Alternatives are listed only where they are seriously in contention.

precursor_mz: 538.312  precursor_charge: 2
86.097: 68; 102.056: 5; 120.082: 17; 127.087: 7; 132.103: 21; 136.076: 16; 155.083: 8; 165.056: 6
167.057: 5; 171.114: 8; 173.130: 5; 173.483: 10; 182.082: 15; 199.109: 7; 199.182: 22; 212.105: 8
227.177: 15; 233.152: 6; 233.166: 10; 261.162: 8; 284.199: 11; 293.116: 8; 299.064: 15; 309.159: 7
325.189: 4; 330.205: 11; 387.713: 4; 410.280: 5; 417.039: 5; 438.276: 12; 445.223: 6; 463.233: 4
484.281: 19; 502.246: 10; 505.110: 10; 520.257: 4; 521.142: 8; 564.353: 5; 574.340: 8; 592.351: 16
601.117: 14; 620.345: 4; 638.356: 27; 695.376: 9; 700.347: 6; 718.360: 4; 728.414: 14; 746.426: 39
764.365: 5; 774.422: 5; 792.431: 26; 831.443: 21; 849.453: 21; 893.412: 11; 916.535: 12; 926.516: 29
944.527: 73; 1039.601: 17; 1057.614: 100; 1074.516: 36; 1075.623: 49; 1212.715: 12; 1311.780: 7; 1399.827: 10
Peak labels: 132.103 (y1 +L) | 233.152 (y2 +T) | 330.205 (y3 +P) | 484.281 (y5 +PG) | 638.356 (y7 +PG) | 695.376 (y8 +G) | 792.431 (y9 +P) | 849.453 (y10 +G) | 227.177 (b2 +LL) | 284.199 (b3 +G) | 438.276 (b5 +PG) | 592.351 (b7 +PG) | 746.426 (b9 +PG) | 944.527 (b11 +PT) | 620.345 (y7-H2O) | 774.422 (y9-H2O) | 831.443 (y10-H2O) | 574.340 (b7-H2O) | 728.414 (b9-H2O) | 926.516 (b11-H2O) | 199.182 (a2) | 410.280 (a5) | 564.353 (a7) | 916.535 (a11) | 1075.623 (parent) | 127.087 (int(GP-CO)) | 155.083 (int(GP)) | 171.114 (int(LG)) | 199.109 (int(PT)) | 212.105 (int(GPG)) | 309.159 (int(GPGP)) | 325.189 (int(LGPG)) | 463.233 (int(PGPGPG)) | 86.097 (imm L/I)
Assignment: LLGPGPGPGPTL 99%
Modifications: none
Chemical formula: C50H82N12O14
Bond coverage: 8 of 11
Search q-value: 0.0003
From protein: Decreased expression in renal and prostate cancer protein (DERPC, P0CG12)
Protein positions: 118-129

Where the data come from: Organism: Homo sapiens. The study characterises the HLA class I immunopeptidome of an Ewing sarcoma cell line expressing HLA-A*02:01 to find presented epitopes of the tumour-associated antigen LOXHD1. Cells were analysed before and after interferon gamma exposure, and the eluted peptides were fractionated into pools before LC-MS. Sample conditions: run type: fraction series; strain: SK-N-MC expressing HLA-A*02:01; material: cells; health: Ewing sarcoma; treatment: untreated; extract: HLA class I peptides (bb7.2 immunoprecipitation); fraction: 1. Protease: none. The mass spectrometer used for acquisition was Orbitrap Fusion.